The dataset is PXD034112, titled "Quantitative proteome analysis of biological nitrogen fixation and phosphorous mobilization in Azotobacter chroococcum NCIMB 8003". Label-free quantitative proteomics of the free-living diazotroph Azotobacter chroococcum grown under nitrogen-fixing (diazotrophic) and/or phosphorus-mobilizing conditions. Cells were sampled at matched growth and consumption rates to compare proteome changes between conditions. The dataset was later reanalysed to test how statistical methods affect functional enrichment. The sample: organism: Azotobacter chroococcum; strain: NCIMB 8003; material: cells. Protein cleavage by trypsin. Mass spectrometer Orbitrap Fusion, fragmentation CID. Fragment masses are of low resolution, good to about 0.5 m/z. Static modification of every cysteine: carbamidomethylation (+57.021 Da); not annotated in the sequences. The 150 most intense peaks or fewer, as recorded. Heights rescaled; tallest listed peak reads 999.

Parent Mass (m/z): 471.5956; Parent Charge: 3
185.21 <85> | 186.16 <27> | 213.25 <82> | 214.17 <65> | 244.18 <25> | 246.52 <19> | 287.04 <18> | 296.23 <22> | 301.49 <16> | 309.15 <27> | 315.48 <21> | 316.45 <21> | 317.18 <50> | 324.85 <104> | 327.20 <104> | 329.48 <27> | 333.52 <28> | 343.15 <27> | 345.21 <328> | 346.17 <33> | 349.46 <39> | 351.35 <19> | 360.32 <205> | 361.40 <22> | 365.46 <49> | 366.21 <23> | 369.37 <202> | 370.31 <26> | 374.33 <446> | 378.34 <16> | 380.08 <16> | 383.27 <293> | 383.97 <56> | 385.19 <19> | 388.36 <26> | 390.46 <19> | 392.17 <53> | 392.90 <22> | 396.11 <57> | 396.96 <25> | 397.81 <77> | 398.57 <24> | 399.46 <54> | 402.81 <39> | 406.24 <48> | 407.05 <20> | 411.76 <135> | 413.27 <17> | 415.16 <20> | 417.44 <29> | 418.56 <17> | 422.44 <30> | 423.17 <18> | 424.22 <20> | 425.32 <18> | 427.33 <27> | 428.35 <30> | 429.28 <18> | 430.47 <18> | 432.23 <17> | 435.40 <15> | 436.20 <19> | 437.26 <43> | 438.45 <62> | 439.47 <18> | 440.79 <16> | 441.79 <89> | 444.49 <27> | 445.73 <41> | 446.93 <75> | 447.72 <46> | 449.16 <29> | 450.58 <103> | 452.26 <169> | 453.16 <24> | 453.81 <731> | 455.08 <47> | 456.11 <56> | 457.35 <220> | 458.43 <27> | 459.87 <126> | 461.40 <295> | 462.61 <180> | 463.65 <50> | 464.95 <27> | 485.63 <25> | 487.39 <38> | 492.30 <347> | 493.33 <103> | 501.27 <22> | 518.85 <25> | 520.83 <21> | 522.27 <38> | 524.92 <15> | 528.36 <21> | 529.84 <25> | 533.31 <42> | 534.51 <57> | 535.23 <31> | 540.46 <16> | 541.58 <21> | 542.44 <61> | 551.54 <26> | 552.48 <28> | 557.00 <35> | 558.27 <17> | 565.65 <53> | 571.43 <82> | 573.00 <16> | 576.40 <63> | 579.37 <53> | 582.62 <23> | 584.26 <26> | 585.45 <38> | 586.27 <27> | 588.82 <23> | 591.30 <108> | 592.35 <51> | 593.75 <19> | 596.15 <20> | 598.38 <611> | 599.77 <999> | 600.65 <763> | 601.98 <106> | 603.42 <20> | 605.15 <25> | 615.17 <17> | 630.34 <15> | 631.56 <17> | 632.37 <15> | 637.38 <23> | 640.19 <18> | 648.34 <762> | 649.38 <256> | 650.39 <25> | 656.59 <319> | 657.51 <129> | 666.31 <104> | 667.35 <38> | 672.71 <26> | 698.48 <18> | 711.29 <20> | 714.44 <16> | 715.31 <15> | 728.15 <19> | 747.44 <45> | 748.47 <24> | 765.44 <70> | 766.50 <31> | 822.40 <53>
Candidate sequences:
* VHQVDSVGVFTPK - almost certain
Modified residues: none | Molecular formula: C64H101N17O19 | Monoisotopic mass: 1411.7460 Da | Matched intensity: 32% | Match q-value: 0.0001 | Order not fixed by the main ion series: V1-D5, P12-K13
Labelled peaks: 244.18 y2+, 324.85 y6++ or b6-H2O++, 327.20 y3-H2O+, 345.21 y3+, 374.33 y7++, 383.27 b7++, 411.76 b8++, 452.26 b9-H2O++, 461.40 b9++, 492.30 y4+, 493.33 y4+ M+1, 579.37 b5+, 591.30 y5+, 592.35 y5+ M+1, 648.34 y6+, 649.38 y6+ M+1, 666.31 b6+, 667.35 b6+ M+1, 747.44 y7+, 748.47 y7+ M+1, 765.44 b7+, 766.50 b7+ M+1, 822.40 b8+